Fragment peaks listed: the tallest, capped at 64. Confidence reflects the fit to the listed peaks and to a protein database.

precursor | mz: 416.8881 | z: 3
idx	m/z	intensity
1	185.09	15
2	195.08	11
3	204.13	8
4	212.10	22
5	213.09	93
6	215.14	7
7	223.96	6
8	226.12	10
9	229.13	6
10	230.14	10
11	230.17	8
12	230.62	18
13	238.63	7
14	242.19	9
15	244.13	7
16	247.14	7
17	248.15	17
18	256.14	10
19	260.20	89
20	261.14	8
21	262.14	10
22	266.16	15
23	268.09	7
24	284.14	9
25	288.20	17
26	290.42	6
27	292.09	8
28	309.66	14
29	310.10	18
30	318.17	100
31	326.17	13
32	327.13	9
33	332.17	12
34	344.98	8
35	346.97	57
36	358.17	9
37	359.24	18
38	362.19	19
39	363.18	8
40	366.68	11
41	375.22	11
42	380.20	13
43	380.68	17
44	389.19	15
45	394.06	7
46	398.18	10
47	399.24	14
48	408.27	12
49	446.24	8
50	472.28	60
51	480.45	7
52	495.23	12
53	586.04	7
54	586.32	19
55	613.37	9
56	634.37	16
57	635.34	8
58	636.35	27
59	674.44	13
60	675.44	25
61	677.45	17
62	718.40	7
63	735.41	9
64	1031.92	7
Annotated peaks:
* 260.20 = y2
* 375.22 = y3
* 472.28 = y4
* 586.32 = y5
* 266.16 = b2
* 380.20 = b3
* 332.17 = b5^2+
* 389.19 = b6^2+
* 495.23 = b8^2+
* 242.19 = y2-H2O
* 248.15 = b2-H2O
* 362.19 = b3-H2O
* 363.18 = b3-NH3
* 230.62 = b4-NH3^2+
* 380.68 = b6-NH3^2+
* 326.17 = int. PDI
* 327.13 = int. NPD
* 398.18 = int. NPW
Top hit: HKNPWNPDIK
Est. probability: 99%
Alternatives: none in contention
Modified residues: none
Molecular formula: C57H85N17O15
Monoisotopic mass: 1247.6411 Da
Precursor error: +1.1 ppm
Share of listed intensity explained: 34%
Protein match: DsrM protein (dsrM, Q8KAB9)
Protein positions: 297-306
Protein's organism: Chlorobaculum tepidum
Neutral mass: 1247.642 Da
Residues the ladder does not order: H1-K2, P4-W5, I9-K10

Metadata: The material is from Chlorobaculum tepidum TLS. Sample conditions: material: extracellular sulfur globules; time: 20 hours post incubation. The digest was prepared with trypsin. The fragments were produced by HCD.